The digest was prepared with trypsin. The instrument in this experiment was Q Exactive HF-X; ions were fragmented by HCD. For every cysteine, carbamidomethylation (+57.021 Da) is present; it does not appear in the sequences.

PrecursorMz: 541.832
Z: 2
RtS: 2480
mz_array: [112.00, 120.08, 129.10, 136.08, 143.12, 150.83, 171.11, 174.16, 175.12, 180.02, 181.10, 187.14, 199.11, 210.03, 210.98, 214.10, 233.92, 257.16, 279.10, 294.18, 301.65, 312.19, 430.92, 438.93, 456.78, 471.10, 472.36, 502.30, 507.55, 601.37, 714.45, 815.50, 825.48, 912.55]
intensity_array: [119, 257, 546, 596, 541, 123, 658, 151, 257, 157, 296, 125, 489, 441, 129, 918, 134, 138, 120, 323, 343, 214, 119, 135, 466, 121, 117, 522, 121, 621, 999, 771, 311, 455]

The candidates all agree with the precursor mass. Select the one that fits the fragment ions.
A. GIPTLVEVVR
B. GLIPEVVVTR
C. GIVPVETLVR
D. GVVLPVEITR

A (GIPTLVEVVR).

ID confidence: confident, 99%
Assignments: [(143.12, "a(2)"), (171.11, "b(2)"), (175.12, "y(1)"), (181.10, "int. PT-H2O"), (199.11, "int. PT"), (257.16, "y(2)-NH3"), (294.18, "int. IPT-H2O"), (312.19, "int. IPT"), (456.78, "y(8)++"), (502.30, "y(4)"), (601.37, "y(5)"), (714.45, "y(6)"), (815.50, "y(7)"), (912.55, "y(8)")]